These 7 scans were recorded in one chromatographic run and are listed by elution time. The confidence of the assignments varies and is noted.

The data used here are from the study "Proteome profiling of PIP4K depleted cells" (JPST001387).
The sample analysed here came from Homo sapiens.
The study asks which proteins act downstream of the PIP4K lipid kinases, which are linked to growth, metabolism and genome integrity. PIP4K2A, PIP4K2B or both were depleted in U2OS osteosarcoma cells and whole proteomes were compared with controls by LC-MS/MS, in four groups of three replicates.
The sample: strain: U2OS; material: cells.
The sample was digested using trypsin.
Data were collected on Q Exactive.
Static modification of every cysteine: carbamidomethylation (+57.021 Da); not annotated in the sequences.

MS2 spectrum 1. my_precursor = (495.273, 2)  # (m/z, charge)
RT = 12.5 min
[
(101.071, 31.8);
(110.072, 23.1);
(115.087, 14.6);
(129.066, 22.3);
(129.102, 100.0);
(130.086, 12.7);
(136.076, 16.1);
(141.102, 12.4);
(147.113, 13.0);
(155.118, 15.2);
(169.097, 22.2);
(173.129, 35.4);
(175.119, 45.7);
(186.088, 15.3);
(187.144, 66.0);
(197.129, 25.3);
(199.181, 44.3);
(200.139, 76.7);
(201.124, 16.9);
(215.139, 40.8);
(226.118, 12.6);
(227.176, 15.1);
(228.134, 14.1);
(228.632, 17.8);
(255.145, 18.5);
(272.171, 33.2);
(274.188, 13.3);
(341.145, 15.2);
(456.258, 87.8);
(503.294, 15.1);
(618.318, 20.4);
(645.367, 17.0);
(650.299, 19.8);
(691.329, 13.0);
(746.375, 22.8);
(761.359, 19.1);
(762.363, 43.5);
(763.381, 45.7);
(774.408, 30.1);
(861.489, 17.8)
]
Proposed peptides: {"QGIGRRM(+15.99)R": 0.45}
Fragment annotation:
ion	m/z
y1	175.119
y7	861.489
b2	186.088
a1	101.071

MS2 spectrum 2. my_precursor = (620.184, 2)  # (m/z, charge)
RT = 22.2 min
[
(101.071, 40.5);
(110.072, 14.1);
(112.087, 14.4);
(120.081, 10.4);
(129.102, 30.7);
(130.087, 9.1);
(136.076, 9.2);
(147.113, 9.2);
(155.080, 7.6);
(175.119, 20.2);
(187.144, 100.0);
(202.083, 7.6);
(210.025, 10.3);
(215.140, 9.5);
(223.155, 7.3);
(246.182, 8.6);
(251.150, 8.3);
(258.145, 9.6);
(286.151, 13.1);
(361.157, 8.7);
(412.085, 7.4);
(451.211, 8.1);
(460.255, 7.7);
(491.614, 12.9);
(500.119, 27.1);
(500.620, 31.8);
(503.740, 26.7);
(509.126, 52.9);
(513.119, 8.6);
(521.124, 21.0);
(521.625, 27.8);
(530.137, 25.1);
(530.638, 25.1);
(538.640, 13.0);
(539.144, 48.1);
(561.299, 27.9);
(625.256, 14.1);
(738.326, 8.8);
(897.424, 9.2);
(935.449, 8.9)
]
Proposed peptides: unassigned

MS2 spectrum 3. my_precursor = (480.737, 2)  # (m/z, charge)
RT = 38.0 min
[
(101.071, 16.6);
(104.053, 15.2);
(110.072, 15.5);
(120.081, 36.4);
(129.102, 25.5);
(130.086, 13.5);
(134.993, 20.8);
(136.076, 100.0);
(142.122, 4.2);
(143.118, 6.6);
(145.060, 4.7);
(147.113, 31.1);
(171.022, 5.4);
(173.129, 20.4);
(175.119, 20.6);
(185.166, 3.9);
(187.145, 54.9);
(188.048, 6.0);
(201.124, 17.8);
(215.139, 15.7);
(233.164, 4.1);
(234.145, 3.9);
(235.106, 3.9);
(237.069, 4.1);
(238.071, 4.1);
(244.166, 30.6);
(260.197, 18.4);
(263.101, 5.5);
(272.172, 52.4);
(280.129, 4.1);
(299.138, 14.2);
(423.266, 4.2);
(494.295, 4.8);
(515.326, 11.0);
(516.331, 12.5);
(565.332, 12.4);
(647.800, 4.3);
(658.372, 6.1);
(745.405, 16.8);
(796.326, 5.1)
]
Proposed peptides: no reliable match

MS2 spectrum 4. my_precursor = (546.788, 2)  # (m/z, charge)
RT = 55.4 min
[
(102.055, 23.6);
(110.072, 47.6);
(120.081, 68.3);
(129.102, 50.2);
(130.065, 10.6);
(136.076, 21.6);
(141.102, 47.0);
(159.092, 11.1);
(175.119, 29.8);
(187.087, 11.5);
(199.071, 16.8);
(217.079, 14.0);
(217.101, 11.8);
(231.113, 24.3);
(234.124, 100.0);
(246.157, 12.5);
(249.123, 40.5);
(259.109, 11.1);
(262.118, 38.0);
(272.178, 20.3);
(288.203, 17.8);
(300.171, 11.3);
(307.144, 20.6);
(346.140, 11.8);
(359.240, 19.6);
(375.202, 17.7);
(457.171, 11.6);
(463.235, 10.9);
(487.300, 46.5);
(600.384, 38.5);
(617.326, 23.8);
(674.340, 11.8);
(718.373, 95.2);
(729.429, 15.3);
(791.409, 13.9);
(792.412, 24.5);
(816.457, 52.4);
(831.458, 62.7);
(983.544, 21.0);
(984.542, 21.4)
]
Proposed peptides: {"EFSEIQLAR": 0.90}
Modifications: none | Backbone bonds with an ion: 7 of 8
Fragment annotation:
ion	m/z
y1	175.119
y2	246.157
y3	359.240
y4	487.300
y5	600.384
y6	729.429
y7	816.457
b2-H2O	259.109
b3-H2O	346.140
a1	102.055
a2	249.123
immonium F	120.081

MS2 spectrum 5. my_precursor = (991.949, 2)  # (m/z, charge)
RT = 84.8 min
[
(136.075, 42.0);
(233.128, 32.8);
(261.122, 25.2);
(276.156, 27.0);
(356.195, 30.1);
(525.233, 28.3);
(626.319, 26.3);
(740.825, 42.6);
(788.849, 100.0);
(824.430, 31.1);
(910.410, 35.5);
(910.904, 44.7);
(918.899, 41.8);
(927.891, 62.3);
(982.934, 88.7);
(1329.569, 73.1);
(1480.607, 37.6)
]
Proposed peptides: unidentified

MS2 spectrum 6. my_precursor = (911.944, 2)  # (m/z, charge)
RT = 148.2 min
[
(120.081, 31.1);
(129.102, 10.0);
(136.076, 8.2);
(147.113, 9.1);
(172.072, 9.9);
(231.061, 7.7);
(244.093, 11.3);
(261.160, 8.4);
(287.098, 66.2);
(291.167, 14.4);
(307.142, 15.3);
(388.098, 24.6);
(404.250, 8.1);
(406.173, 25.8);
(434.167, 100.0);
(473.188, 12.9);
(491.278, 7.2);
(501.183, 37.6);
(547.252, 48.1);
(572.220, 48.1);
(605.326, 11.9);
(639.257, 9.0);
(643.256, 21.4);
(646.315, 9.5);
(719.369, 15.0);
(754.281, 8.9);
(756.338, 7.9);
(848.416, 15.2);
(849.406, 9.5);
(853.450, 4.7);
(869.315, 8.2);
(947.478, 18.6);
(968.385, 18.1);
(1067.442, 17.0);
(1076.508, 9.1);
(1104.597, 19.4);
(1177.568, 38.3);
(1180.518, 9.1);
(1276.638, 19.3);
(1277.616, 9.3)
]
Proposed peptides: unassigned

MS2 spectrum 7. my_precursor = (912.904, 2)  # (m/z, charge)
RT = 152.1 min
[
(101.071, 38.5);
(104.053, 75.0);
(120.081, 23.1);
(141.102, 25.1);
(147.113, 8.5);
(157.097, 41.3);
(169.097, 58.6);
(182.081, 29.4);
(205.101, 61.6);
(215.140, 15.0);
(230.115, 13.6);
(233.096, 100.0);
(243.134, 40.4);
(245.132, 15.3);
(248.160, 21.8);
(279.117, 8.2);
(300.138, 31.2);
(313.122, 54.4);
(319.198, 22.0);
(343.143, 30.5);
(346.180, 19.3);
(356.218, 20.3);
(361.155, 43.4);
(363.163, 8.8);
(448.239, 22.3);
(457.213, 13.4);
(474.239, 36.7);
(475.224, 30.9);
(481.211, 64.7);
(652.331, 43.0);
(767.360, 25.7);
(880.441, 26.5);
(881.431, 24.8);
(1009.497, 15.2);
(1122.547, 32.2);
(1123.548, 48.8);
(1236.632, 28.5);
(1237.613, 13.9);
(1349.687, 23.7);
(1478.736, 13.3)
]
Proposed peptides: unassigned
Several fragments fit a peptide of similar m/z: TMLELLNQLDGFEATK, 2+, precursor 911.97. Ions: y1 147.113, b2 233.096, y2 248.160, y3 319.198, b3 346.180, y4 448.239, b4 475.224, y6 652.331, y7 767.360, y8 880.441, y10 1122.547